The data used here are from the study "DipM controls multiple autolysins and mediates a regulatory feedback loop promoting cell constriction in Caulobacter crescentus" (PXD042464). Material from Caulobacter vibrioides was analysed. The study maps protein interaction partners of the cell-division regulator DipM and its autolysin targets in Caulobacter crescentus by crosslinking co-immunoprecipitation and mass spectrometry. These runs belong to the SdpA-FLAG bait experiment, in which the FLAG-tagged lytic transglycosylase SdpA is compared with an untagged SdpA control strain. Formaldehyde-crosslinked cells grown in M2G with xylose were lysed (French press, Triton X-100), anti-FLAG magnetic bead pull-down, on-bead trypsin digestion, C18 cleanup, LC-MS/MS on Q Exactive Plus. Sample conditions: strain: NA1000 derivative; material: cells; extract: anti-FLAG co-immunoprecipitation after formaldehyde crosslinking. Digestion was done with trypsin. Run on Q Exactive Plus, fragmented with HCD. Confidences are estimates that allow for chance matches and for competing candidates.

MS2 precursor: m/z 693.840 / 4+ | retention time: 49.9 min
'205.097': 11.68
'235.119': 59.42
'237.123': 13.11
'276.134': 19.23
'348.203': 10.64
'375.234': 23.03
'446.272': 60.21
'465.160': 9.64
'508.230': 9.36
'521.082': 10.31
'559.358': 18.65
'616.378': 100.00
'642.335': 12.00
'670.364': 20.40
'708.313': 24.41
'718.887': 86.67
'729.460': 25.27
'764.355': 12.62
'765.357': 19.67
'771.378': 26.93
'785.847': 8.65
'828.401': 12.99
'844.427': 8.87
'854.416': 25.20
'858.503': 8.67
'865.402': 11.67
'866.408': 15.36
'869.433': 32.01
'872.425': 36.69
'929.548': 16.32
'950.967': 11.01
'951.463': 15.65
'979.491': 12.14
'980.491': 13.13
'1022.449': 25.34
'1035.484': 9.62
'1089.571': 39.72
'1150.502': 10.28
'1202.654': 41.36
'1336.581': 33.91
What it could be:
1. WGRIEETYGEDPHLC[+57.0215]AEIGLASIR [confident]
Formula: C121H186N34O39S | Explained intensity: 83% | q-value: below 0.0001 | Protein match: beta-glucosidase (CCNA_03149, A0A0H3CBJ4) | Organism: Caulobacter vibrioides | Measured neutral mass: 2771.331 Da | Order taken from the database: W1-E5, G9-D11, S22-R24
Fragment ions:
'205.097': 11.68 <?>
'235.119': 59.42 <int(PH)>
'237.123': 13.11 <?>
'276.134': 19.23 <?>
'348.203': 10.64 <int(PHL)>
'375.234': 23.03 <y3>
'446.272': 60.21 <y4>
'465.160': 9.64 <int(YGED)>
'508.230': 9.36 <int(PHLC[+57.0215])>
'521.082': 10.31 <?>
'559.358': 18.65 <y5>
'616.378': 100.00 <y6>
'642.335': 12.00 <b5>
'670.364': 20.40 <y12++>
'708.313': 24.41 <b12-H2O++>
'718.887': 86.67 <y13++>
'729.460': 25.27 <y7>
'764.355': 12.62 <?>
'765.357': 19.67 <?>
'771.378': 26.93 <b6>
'785.847': 8.65 <b13++>
'828.401': 12.99 <?>
'844.427': 8.87 <a7>
'854.416': 25.20 <b7-H2O>
'858.503': 8.67 <y8>
'865.402': 11.67 <?>
'866.408': 15.36 <?>
'869.433': 32.01 <y16++>
'872.425': 36.69 <b7>
'929.548': 16.32 <y9>
'950.967': 11.01 <y17++>
'951.463': 15.65 <y17++ M+1>
'979.491': 12.14 <?>
'980.491': 13.13 <?>
'1022.449': 25.34 <b17++>
'1035.484': 9.62 <b8>
'1089.571': 39.72 <y10>
'1150.502': 10.28 <?>
'1202.654': 41.36 <y11>
'1336.581': 33.91 <b11>